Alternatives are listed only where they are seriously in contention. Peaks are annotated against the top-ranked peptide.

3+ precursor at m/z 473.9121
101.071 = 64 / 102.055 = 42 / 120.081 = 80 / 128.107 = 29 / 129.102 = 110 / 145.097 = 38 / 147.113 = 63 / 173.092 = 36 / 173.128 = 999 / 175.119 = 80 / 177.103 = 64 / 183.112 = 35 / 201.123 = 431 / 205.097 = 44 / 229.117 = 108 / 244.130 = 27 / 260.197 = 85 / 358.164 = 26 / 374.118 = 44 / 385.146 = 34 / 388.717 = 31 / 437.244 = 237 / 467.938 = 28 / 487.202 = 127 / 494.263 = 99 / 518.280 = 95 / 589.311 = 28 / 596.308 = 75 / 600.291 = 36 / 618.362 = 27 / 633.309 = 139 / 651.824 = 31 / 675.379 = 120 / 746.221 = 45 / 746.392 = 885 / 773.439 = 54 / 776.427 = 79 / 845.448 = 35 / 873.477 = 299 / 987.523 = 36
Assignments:
y1 +R: 175.119
y5: 618.362
y6 +G: 675.379
y7 +T: 776.427
y7++: 388.717
y8 +P: 873.477
y8++: 437.244
y9 +N: 987.523
y9++: 494.263
y11++ +GF: 596.308
b2 +VE: 229.117
y12-H2O++: 651.824
a2: 201.123
Imm-E: 102.055
Imm-F: 120.081
ID: VEGFNPTGSIKDR [secure, 99%]
Molecular formula: C61H98N18O21
Error: -0.6 ppm
Share of listed intensity explained: 36%
Cleavages seen: 7 of 12
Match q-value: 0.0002
Precursor neutral mass: 1418.714 Da

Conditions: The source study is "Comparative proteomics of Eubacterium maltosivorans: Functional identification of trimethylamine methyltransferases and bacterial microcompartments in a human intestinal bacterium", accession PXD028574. The sample is from Eubacterium maltosivorans. Experimental condition: material: cells; medium: basal medium with 2.5 g/L peptone and 2.5 g/L yeast extract; time: late exponential phase. Protein cleavage by trypsin. Spectra from Orbitrap Exploris 480, fragmentation method HCD.